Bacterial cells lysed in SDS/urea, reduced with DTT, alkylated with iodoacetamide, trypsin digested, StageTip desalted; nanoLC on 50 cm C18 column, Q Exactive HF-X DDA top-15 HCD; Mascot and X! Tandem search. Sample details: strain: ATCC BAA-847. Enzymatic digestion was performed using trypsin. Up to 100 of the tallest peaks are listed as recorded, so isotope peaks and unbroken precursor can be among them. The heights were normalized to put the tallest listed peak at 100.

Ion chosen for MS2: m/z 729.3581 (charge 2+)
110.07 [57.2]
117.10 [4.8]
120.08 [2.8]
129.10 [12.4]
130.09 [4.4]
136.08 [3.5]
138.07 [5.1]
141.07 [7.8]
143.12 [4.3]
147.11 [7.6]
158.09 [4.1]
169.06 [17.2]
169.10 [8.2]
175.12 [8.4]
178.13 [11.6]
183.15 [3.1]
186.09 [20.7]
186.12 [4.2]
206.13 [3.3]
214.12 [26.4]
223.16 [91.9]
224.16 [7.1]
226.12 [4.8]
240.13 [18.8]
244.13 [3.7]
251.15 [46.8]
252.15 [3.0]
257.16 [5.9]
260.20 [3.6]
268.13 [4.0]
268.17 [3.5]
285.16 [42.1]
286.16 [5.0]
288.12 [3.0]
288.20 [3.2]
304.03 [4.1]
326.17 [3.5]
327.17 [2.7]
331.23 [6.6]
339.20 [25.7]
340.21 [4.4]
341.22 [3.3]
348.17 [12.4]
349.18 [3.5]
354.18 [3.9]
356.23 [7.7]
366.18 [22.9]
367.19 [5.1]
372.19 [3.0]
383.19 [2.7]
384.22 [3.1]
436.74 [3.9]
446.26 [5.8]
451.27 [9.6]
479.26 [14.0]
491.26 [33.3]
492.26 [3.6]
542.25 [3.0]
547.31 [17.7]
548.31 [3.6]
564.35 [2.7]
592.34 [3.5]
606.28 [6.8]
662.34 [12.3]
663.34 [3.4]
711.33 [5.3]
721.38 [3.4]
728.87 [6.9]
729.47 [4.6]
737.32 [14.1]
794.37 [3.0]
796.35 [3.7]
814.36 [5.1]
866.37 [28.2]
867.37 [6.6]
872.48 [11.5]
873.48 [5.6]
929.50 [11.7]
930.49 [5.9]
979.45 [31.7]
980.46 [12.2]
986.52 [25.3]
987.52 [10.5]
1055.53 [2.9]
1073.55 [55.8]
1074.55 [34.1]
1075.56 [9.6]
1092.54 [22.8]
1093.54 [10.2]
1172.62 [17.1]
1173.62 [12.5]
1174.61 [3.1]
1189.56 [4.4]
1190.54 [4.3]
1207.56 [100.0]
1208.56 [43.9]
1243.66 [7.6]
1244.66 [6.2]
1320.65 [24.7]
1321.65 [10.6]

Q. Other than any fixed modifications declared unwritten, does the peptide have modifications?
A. No, none to report.

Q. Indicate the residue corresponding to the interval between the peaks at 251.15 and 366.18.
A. The match is aspartate (D): gap 115.03, residue mass 115.03.

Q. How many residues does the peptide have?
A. It contains 13 residues.

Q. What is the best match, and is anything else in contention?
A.
1. HIDIIEMDAASSR, probability 99%

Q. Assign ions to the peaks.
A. [(110.07, "imm(H)"), (158.09, "y1-NH3"), (175.12, "y1"), (223.16, "a2"), (224.16, "a2 M+1"), (251.15, "b2"), (252.15, "b2 M+1"), (348.17, "b3-H2O"), (366.18, "b3"), (451.27, "a4"), (479.26, "b4"), (491.26, "y5"), (492.26, "y5 M+1"), (564.35, "a5"), (592.34, "b5"), (606.28, "y6"), (737.32, "y7"), (866.37, "y8"), (867.37, "y8 M+1"), (979.45, "y9"), (980.46, "y9 M+1"), (1092.54, "y10"), (1093.54, "y10 M+1"), (1189.56, "y11-H2O"), (1190.54, "y11-NH3"), (1207.56, "y11"), (1208.56, "y11 M+1"), (1320.65, "y12"), (1321.65, "y12 M+1")]
Apparently also in the isolation window: VNAVSGGPIDTDALK (2+), giving y1 147.11, b2 214.12, y2 260.20, b3 285.16, y3 331.23, b4 384.22, y4 446.26, y5 547.31, y6 662.34, y8 872.48, y9 929.50, y10 986.52, y11 1073.55, y12 1172.62, y13 1243.66